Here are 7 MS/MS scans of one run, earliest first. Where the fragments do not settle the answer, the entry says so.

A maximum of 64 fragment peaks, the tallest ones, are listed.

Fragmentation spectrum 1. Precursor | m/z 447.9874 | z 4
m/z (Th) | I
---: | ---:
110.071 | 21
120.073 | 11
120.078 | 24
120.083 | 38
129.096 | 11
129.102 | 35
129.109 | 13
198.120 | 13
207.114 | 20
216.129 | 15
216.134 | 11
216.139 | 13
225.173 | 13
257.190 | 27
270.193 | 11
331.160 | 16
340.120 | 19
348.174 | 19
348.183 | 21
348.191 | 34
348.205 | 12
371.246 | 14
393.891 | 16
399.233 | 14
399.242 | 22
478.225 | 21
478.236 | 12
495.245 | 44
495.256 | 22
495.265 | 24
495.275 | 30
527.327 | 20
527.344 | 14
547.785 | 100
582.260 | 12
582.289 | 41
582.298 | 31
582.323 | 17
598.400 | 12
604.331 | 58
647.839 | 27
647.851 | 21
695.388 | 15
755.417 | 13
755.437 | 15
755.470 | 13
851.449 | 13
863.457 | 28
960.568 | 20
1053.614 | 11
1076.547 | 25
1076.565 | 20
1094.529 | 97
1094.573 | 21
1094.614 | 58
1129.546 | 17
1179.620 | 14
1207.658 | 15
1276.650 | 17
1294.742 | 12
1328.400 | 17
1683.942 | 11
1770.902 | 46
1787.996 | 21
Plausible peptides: unidentified

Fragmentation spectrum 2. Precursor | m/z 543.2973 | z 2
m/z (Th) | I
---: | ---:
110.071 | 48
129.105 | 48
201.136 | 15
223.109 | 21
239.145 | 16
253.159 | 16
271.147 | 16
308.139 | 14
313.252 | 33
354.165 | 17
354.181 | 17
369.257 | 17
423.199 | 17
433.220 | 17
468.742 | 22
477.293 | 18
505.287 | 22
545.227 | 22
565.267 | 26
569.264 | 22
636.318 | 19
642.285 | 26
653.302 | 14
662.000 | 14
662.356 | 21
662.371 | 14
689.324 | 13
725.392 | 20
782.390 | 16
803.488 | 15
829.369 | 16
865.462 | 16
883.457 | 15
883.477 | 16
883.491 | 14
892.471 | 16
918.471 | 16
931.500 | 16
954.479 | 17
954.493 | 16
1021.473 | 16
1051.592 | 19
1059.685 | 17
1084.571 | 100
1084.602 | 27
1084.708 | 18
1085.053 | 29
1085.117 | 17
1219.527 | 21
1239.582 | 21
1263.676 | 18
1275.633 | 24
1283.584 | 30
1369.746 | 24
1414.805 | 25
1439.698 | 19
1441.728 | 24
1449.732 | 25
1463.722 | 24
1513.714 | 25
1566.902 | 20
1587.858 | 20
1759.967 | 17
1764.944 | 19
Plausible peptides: no reliable match

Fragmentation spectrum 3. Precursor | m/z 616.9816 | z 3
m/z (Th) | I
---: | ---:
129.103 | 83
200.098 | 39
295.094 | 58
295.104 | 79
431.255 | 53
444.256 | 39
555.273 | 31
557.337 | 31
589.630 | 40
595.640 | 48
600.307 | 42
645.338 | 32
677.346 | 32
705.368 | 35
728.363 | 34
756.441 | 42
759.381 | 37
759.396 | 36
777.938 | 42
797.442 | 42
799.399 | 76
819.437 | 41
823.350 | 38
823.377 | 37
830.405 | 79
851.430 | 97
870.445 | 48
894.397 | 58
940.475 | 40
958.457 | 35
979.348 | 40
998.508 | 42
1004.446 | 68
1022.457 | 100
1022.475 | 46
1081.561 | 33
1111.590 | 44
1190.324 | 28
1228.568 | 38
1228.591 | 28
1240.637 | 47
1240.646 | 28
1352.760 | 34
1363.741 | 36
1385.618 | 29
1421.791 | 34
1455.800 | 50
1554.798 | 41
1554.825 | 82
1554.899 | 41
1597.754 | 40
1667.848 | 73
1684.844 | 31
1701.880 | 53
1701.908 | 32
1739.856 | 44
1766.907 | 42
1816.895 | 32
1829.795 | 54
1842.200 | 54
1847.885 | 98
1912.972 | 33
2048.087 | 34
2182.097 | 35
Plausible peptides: no reliable match

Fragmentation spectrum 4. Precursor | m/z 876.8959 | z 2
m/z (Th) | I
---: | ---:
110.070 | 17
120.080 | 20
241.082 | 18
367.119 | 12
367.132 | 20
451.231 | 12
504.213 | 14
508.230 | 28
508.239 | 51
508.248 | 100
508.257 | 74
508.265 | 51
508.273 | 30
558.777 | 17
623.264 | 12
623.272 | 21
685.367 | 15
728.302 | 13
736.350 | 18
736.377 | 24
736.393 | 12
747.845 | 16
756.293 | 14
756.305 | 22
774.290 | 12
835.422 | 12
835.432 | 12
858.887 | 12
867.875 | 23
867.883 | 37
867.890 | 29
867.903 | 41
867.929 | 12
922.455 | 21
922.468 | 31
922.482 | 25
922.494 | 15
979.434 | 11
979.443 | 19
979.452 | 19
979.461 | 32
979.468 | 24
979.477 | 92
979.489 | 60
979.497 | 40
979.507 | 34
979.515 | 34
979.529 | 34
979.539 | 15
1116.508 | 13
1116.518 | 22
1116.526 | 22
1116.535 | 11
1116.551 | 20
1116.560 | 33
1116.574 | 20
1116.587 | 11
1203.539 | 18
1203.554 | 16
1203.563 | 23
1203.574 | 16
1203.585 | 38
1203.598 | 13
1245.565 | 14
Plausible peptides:
  EEGSFSHGSVIDGRFE, probability 0.99
PTMs: none | Cleavages seen: 10 of 15 | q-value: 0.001
Ions assigned: immonium H at 110.070, immonium F at 120.080, b2-H2O at 241.082, y3 at 451.231, y4 at 508.248, y10 2+ at 558.777, y5 at 623.272, y6 at 736.350, y14 2+ at 747.845, b7-H2O at 756.293, b7 at 774.290, y7 at 835.432, p-H2O 2+ at 867.890, y8 at 922.468, y9 at 979.489, y10 at 1116.551, y11 at 1203.574

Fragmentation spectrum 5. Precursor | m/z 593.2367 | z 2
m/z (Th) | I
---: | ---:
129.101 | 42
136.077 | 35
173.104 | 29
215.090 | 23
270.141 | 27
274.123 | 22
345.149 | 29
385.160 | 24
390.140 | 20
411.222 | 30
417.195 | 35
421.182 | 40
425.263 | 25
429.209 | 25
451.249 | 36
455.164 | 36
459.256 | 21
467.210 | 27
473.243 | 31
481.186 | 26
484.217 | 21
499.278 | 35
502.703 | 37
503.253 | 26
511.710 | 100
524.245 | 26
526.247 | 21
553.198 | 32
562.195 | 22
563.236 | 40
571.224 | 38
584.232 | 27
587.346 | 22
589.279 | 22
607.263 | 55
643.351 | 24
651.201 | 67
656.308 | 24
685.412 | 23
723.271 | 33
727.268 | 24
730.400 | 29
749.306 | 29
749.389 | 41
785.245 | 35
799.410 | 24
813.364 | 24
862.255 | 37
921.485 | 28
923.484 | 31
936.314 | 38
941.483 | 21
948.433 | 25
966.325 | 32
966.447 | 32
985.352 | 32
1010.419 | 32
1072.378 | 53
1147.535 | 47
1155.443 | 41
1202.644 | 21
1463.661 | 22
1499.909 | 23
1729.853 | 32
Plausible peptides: no confident match

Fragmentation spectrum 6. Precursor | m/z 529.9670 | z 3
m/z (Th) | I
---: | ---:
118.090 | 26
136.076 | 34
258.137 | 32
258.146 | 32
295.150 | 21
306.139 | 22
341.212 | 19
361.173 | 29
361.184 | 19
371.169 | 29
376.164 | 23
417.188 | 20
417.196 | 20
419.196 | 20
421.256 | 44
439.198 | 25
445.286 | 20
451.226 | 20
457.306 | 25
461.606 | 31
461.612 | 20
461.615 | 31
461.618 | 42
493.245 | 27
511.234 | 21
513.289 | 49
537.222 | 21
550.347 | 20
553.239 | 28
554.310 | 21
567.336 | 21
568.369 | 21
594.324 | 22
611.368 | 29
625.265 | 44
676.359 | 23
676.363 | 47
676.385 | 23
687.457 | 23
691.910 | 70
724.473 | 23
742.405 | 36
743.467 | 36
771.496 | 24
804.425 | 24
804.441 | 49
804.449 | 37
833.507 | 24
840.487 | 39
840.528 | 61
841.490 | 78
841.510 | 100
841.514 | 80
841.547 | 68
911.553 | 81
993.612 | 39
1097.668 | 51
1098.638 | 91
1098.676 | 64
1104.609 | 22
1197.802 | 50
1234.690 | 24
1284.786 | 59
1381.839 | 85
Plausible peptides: none found

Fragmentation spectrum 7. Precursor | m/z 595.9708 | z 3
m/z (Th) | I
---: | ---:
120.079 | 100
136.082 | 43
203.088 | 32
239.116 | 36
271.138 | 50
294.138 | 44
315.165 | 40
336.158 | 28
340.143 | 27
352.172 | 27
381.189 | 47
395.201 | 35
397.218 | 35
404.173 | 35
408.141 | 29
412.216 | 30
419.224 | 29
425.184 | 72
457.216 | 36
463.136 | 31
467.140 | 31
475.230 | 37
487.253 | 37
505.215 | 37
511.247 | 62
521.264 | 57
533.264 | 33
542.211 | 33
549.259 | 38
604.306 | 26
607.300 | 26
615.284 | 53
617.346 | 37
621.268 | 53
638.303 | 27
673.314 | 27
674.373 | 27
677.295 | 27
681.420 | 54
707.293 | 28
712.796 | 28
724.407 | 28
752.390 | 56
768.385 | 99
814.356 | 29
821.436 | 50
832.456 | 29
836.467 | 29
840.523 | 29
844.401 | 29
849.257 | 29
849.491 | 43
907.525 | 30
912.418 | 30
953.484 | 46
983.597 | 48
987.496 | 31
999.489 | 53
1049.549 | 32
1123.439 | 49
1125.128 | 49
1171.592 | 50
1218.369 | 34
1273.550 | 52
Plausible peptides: unassigned

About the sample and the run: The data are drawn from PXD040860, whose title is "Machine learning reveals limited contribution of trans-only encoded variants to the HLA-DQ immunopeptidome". The sample was taken from Homo sapiens. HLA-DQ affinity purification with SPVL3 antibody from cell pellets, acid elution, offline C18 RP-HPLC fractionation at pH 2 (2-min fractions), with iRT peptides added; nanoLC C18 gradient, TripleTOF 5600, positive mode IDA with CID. Sample details: run type: fraction series; strain: IHW09043; material: HLA-homozygous B lymphoblastoid cells; medium: RPMI with 15% fetal bovine serum and sodium pyruvate; extract: HLA-DQ-bound peptides (SPVL3 antibody affinity eluate); fraction: RP-HPLC fraction 20. Note that the peptides were measured with no protease digestion. What were the spectra measured on? TripleTOF 5600.